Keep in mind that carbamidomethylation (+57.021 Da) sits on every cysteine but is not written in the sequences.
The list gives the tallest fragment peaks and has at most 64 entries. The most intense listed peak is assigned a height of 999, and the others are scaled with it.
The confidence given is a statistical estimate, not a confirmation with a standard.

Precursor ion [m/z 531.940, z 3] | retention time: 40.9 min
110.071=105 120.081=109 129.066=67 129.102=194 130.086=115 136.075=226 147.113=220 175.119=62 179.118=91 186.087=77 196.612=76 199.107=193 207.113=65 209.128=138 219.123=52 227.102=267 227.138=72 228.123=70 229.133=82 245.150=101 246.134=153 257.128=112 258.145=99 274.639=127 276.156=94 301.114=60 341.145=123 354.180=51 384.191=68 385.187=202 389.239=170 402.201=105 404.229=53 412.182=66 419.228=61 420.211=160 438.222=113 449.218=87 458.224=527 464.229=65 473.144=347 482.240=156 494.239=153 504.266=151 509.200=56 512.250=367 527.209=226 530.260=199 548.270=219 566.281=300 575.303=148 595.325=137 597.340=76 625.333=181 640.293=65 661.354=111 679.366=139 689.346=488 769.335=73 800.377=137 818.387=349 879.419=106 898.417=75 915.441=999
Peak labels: immonium F = 120.081, y1-H2O = 129.102, y1-NH3 = 130.086, y1 = 147.113, internal-NA = 186.087, internal-PE-CO = 199.107, internal-PE = 227.102, y2-H2O = 258.145, b3-H2O^2 = 274.639, y2 = 276.156, internal-NAD = 301.114, internal-PEN = 341.145, y3 = 389.239, internal-PENA = 412.182, b2-H2O = 420.211, b2 = 438.222, y8-H2O^2 = 449.218, y8^2 = 458.224, y4 = 504.266, internal-PENAD = 527.209, b3-H2O = 548.270, b3 = 566.281, y5 = 575.303, internal-PENADL = 640.293, b4-H2O = 661.354, b4 = 679.366, y6 = 689.346, y7-H2O = 800.377, y7 = 818.387, y8-NH3 = 898.417, y8 = 915.441
Sequence: K(+162.05)FQLPENADLEK 90%
Mods: a hexose on K1 | Chemical formula: C70H112N16O26 | Bond coverage: 10 of 11 | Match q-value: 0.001 | Observed mass: 1592.798 Da

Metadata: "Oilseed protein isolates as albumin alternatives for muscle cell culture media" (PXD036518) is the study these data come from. Sample conditions: organism: Brassica napus; material: rapeseed protein isolate; extract: alkaline extraction, acid precipitation, soluble at pH 7.2, ultrafiltration 3 kDa. The proteins were cleaved with trypsin. For these measurements the instrument was Orbitrap Exploris 480 and fragmentation was done by HCD.